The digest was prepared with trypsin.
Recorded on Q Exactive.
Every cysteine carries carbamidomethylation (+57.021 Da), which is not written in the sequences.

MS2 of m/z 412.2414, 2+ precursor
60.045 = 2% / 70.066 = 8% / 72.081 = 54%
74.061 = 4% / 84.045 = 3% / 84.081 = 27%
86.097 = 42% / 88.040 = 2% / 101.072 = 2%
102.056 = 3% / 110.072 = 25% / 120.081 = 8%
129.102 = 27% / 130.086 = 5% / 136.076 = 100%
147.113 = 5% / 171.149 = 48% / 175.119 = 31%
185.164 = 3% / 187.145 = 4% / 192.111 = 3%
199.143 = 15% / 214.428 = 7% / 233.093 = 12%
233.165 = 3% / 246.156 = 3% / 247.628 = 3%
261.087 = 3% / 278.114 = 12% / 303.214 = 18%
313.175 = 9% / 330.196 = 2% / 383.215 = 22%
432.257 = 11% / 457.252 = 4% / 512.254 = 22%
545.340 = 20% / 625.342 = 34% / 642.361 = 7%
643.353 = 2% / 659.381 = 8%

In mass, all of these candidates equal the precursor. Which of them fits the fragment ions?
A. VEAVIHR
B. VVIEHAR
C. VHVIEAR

B (VVIEHAR). Matched b and y ion counts: 1 for A, 7 for B and 2 for C.

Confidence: 0.98
Fragment assignments: 72.081 is imm. V, 84.045 is imm. E-H2O, 86.097 is imm. L/I, 102.056 is imm. E, 110.072 is imm. H, 171.149 is a2, 175.119 is y1, 199.143 is b2, 246.156 is y2, 247.628 is y4-H2O(2+), 313.175 is y5(2+), 383.215 is y3, 512.254 is y4, 625.342 is y5